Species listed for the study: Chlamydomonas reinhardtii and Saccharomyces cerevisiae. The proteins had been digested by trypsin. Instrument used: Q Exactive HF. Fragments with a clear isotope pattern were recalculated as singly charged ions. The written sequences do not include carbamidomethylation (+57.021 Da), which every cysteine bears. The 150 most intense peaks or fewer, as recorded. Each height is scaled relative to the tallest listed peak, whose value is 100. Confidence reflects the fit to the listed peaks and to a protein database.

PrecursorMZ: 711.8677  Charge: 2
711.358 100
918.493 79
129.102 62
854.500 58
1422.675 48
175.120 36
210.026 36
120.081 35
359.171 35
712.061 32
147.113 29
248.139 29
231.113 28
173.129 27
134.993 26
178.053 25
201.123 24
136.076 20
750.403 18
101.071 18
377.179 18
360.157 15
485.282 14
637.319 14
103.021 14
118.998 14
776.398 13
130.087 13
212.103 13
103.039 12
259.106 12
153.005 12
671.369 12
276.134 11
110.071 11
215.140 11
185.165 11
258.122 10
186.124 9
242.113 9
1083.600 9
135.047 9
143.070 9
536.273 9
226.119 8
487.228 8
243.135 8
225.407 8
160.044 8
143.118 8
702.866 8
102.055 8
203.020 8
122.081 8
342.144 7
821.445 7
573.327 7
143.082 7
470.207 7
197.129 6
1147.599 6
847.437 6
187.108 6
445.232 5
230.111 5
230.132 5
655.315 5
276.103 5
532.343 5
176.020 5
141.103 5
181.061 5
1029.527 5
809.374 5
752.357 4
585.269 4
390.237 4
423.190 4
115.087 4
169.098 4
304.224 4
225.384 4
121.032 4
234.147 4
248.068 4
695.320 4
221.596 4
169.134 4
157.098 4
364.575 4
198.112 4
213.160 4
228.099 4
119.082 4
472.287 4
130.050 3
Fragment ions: y1+ +K = 147.11 | y3+ +M(ox)E = 423.19 | y4+ +L = 536.27 | y5+ +T = 637.32 | y6+ +L = 750.40 | y7+ +A = 821.45 | y8+ +P = 918.49 | b2+ +QF = 276.13 | b3+ +T = 377.18 | y1-H2O+ = 129.10 | y1-NH3+ = 130.09 | y8-CH4SO+ = 854.50 | y9-NH3+ = 1029.53 | y10-CH4SO+ = 1083.60 | b2-H2O+ = 258.12 | b2-NH3+ = 259.11 | b3-H2O+ = 359.17 | b3-NH3+ = 360.16 | b4-H2O+ = 487.23 | b5-NH3+ = 585.27 | b6-H2O+ = 655.32 | a1+ = 101.07 | a2+ = 248.14 | precursor-H2O++ = 702.87 | imm(E) = 102.06 | imm(F) = 120.08
Likeliest peptide: QFTQPALTLM(ox)EK
Confidence in the match: firm
Other candidates: none found
Formula: C63H103N15O20S
Calculated mass: 1421.7225 Da
Error: -1.1 ppm
Share of listed intensity explained: 39%
Backbone bonds with an ion: 9 of 11
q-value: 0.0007
From protein: Fatty acid synthase subunit beta (FAS1, P07149)
Protein positions: 1775-1786
Cleavage: one end was not made by the enzyme
Order not fixed by the main ion series: Q1-F2, M10-E11